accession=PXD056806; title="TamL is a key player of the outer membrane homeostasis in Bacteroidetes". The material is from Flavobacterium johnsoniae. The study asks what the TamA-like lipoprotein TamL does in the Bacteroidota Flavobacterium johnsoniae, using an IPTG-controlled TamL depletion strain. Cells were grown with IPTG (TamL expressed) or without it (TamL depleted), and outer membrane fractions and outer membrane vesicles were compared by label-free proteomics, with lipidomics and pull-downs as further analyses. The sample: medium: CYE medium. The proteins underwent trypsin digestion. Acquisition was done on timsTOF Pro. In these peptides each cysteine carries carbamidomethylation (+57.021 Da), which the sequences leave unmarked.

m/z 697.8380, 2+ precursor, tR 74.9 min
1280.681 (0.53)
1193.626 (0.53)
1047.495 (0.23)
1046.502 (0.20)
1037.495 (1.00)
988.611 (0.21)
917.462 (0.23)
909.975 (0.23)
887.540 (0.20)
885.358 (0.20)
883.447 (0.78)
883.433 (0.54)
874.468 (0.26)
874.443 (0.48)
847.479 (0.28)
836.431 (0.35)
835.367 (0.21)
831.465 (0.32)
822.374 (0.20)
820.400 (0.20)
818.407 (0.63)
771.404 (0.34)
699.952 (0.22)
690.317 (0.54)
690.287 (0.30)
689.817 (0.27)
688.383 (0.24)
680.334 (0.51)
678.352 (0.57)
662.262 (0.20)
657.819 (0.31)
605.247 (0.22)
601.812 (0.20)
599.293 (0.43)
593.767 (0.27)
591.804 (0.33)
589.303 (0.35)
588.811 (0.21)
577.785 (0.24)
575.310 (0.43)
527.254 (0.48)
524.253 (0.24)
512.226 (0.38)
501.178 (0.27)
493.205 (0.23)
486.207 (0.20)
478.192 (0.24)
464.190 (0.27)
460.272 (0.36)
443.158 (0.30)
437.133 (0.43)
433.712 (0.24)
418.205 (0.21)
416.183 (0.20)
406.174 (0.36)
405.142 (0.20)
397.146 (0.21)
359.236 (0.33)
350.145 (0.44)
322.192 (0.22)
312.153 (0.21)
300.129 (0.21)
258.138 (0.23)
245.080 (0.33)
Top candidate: EDIYDAIDALEK
ID confidence: 0.90
Other possibilities: -
Modifications: none
Calculated monoisotopic mass: 1393.6613 Da
Error: +0.1 ppm
Intensity explained: 15%
Backbone bonds with an ion: 6 of 11
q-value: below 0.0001
Protein match: Protein translocase subunit SecA (secA, A0A1M5JL05)
Location: 84-95
Taxon: Flavobacterium johnsoniae
Fragment ions:
1280.681 (0.53) ?
1193.626 (0.53) ?
1047.495 (0.23) ?
1046.502 (0.20) ?
1037.495 (1.00) y9
988.611 (0.21) ?
917.462 (0.23) ?
909.975 (0.23) ?
887.540 (0.20) ?
885.358 (0.20) ?
883.447 (0.78) ?
883.433 (0.54) ?
874.468 (0.26) ?
874.443 (0.48) y8
847.479 (0.28) ?
836.431 (0.35) ?
835.367 (0.21) ?
831.465 (0.32) ?
822.374 (0.20) ?
820.400 (0.20) ?
818.407 (0.63) ?
771.404 (0.34) ?
699.952 (0.22) ?
690.317 (0.54) ?
690.287 (0.30) ?
689.817 (0.27) ?
688.383 (0.24) y6
680.334 (0.51) ?
678.352 (0.57) ?
662.262 (0.20) ?
657.819 (0.31) ?
605.247 (0.22) ?
601.812 (0.20) ?
599.293 (0.43) ?
593.767 (0.27) ?
591.804 (0.33) ?
589.303 (0.35) ?
588.811 (0.21) ?
577.785 (0.24) ?
575.310 (0.43) y5
527.254 (0.48) ?
524.253 (0.24) ?
512.226 (0.38) ?
501.178 (0.27) ?
493.205 (0.23) ?
486.207 (0.20) ?
478.192 (0.24) ?
464.190 (0.27) ?
460.272 (0.36) y4
443.158 (0.30) ?
437.133 (0.43) ?
433.712 (0.24) ?
418.205 (0.21) ?
416.183 (0.20) ?
406.174 (0.36) ?
405.142 (0.20) ?
397.146 (0.21) ?
359.236 (0.33) ?
350.145 (0.44) ?
322.192 (0.22) ?
312.153 (0.21) ?
300.129 (0.21) ?
258.138 (0.23) y2-H2O
245.080 (0.33) b2